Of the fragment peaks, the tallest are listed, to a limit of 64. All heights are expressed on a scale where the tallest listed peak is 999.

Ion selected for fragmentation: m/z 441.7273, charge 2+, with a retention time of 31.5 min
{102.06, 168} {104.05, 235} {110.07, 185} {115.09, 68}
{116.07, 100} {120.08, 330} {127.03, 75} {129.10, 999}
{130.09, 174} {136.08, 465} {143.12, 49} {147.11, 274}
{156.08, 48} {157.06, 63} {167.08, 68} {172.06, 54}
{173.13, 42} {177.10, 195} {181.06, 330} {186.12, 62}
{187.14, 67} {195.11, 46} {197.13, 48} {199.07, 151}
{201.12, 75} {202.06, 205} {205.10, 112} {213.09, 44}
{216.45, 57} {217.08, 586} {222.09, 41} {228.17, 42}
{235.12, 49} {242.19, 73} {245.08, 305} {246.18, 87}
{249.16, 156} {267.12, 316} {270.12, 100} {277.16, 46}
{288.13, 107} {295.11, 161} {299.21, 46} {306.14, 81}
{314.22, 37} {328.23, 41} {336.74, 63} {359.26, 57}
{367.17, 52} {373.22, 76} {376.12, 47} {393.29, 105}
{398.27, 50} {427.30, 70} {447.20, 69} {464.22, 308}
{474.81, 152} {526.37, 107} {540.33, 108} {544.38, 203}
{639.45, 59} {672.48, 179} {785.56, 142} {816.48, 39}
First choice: GFTLPPHN
Certainty: 0.98
Formula: C41H59N11O11
Calculated mass: 881.4396 Da
Mass error: +0.6 ppm
Intensity explained: 17%
Bonds covered: 5 of 7
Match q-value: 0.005
Residues the ladder does not order: G1-F2, H7-N8
Assigned peaks:
110.07 → immonium H
120.08 → immonium F
177.10 → a2
205.10 → b2
270.12 → y2
288.13 → b3-H2O
306.14 → b3
367.17 → y3
447.20 → y4-NH3
464.22 → y4

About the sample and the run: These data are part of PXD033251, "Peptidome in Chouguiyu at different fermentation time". Sample source (organism): Siniperca chuatsi. Conditions of this sample: material: fermented fish (Chouguiyu); treatment: spontaneous fermentation; time: 8 days fermentation; extract: peptide extract (0.01 M HCl, ethanol deproteinised). A protease was not used on the sample before the peptides were measured. For these measurements the instrument was Q Exactive HF and fragmentation was done by HCD.